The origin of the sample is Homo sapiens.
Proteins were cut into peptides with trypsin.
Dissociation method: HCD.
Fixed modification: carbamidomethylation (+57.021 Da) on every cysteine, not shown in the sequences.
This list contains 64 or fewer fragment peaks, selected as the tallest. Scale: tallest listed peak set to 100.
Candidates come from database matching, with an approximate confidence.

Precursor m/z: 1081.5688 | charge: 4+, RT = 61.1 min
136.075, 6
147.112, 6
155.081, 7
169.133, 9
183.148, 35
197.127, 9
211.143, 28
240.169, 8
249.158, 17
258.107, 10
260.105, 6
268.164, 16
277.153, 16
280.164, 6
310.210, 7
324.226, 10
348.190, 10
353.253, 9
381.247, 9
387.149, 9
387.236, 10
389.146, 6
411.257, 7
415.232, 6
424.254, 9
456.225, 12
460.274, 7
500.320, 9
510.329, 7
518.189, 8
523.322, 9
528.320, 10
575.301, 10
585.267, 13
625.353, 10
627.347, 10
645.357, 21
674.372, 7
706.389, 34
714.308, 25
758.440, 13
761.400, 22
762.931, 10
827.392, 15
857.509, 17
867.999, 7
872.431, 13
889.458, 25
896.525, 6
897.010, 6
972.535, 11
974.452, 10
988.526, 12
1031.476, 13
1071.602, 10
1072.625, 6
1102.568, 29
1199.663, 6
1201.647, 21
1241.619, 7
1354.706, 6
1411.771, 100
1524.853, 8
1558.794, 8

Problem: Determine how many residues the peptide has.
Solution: A total of 39 residues.

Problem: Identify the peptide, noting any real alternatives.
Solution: YIAPTVLVDVQETEPVMQEEIFGPILPIVNVQSVDEAIK
Conf.: firm

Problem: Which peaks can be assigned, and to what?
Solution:
1411.771,y13
183.148,int. PI-CO
706.389,y13²⁺
1102.568,y10
211.143,int. PI
714.308,int. PVMQEE
889.458,y8
761.400,y7
645.357,b6
857.509,b8
249.158,a2
277.153,b2
268.164,int. GPI
758.440,b7
872.431,y8-NH3
585.267,int. PVMQE
456.225,int. PVMQ
988.526,y9
972.535,b9
324.226,int. PIL
575.301,y5
1071.602,b10
348.190,b3
762.931,y14²⁺
627.347,b6-H2O
625.353,int. PTVLVD
258.107,int. QE
387.149,int. QEE
197.127,int. PV
424.254,int. PIVN
169.133,int. PV-CO
523.322,int. PIVNV
381.247,int. GPIL
1558.794,b14
518.189,int. MQEE
1524.853,y14
510.329,int. PTVLV
310.210,int. PIV
674.372,y6
411.257,int. PTVL
460.274,y4
867.999,y16²⁺
155.081,int. GP
389.146,int. MQE
260.105,int. MQ
147.112,y1
415.232,int. IFGP
136.075,Imm-Y
1199.663,b11

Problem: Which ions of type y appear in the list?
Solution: y1, y4, y5, y6, y7, y8, y9, y10, y13, y14 and y16.

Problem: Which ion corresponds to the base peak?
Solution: At m/z 1411.771 the ion is y13, which denotes the last 13 residues (PIVNVQSVDEAIK), charge 1+.

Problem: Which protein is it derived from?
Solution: Aldehyde dehydrogenase family 3 member B2 (ALDH3B2, P48448), residues 234 to 272.